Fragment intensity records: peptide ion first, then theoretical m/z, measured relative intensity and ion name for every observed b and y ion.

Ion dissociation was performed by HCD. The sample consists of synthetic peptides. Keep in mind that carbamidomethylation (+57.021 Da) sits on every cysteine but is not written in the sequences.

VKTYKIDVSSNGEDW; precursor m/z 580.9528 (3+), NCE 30
<peaks>
    205.0972:999 y1
    228.1707:276 b2
    320.1241:758 y2
    329.2183:57 b3
    424.7475:23 b7(2+)
    474.2816:34 b8(2+)
    492.2816:46 b4
    517.7977:23 b9(2+)
    561.3137:34 b10(2+)
    618.3351:57 b11(2+)
    620.3766:57 b5
    646.8459:92 b12(2+)
    711.3672:69 b13(2+)
    733.4607:69 b6
    768.8807:149 b14(2+)
    848.4876:80 b7
    947.5560:80 b8
    1034.5880:57 b9
    1121.6201:34 b10
    1235.6631:23 b11
</peaks>

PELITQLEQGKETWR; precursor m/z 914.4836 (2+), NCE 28
<peaks>
    175.1190:130 y1
    227.1026:380 b2
    340.1867:909 b3
    361.1983:60 y2
    453.2708:350 b4
    462.2459:200 y3
    554.3184:140 b5
    591.2885:170 y4
    682.3770:180 b6
    688.3519:260 y11(2+)
    719.3835:50 y5
    744.8939:240 y12(2+)
    776.4050:350 y6
    795.4611:130 b7
    801.4359:490 y13(2+)
    865.9572:220 y14(2+)
    904.4636:350 y7
    924.5037:110 b8
    1033.5061:629 y8
    1052.5623:100 b9
    1146.5902:460 y9
    1237.6787:80 b11
    1274.6488:400 y10
    1366.7213:100 b12
    1375.6964:999 y11
    1467.7689:40 b13
    1488.7805:190 y12
    1601.8646:80 y13
</peaks>

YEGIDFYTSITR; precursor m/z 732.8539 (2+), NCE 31
<peaks>
    175.1190:80 y1
    276.1666:70 y2
    293.1132:669 b2
    350.1347:689 b3
    389.2507:40 y3
    463.2187:40 b4
    476.2827:150 y4
    577.3304:320 y5
    578.2457:50 b5
    725.3141:10 b6
    740.3937:450 y6
    887.4622:430 y7
    1002.4891:999 y8
    1115.5731:100 y9
    1172.5946:789 y10
    1301.6372:80 y11
</peaks>

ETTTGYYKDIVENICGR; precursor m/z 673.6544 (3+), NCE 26
<peaks>
    175.1190:20 y1
    231.0975:130 b2
    232.1404:130 y2
    253.1312:20 y4(2+)
    310.1527:30 y5(2+)
    332.1452:20 b3
    374.6740:60 y6(2+)
    392.1711:480 y3
    424.2082:90 y7(2+)
    505.2551:220 y4
    530.2351:50 b9(2+)
    586.7772:30 b10(2+)
    602.3112:100 y10(2+)
    619.2980:659 y5
    683.8428:230 y11(2+)
    700.8326:20 b12(2+)
    748.3406:999 y6
    757.8541:20 b13(2+)
    765.3745:170 y12(2+)
    793.8852:639 y13(2+)
    816.3410:10 b7
    844.4091:410 y14(2+)
    847.4091:450 y7
    894.9329:599 y15(2+)
    945.4567:60 y16(2+)
    960.4931:50 y8
    1059.4629:140 b9
    1075.5200:110 y9
    1172.5470:120 b10
    1203.6150:30 y10
    1271.6154:40 b11
    1366.6783:10 y11
</peaks>

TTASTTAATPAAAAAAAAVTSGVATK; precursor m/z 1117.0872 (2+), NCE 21
<peaks>
    319.1976:50 y3
    462.2195:20 b5
    475.2875:10 y5
    562.3195:30 y6
    563.2672:20 b6
    634.3043:70 b7
    663.3672:70 y7
    705.3414:80 b8
    762.4356:40 y8
    806.3890:230 b9
    833.4727:60 y9
    886.4811:10 y21(2+)
    904.5098:60 y10
    937.0049:20 y22(2+)
    974.4789:20 b11
    975.5469:70 y11
    980.5209:20 y23(2+)
    1016.0395:30 y24(2+)
    1045.5160:40 b12
    1046.5841:50 y12
    1117.6212:90 y13
    1187.5902:30 b14
    1188.6583:90 y14
    1258.6273:20 b15
    1259.6954:40 y15
    1329.6644:20 b16
    1330.7325:10 y16
    1400.7015:20 b17
    1427.7853:999 y17
    1471.7388:10 b18
    1528.8330:310 y18
    1570.8071:20 b19
    1599.8701:210 y19
    1670.9072:90 y20
    1771.9548:30 y21
</peaks>

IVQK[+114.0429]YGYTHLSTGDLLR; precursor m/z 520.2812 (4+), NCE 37
<peaks>
    175.1190:260 y1
    213.1598:180 b2
    288.2030:190 y2
    341.2183:40 b3
    401.2871:380 y3
    506.2827:240 y9(2+)
    516.3140:60 y4
    556.8066:100 y10(2+)
    573.3355:190 y5
    583.3562:20 b4
    638.3383:40 y11(2+)
    666.8489:190 y12(2+)
    674.3832:240 y6
    748.3806:170 y13(2+)
    761.4152:999 y7
    869.4496:60 y14(2+)
    874.4993:619 y8
    1011.5582:190 y9
    1112.6058:80 y10
    1332.6907:30 y12
</peaks>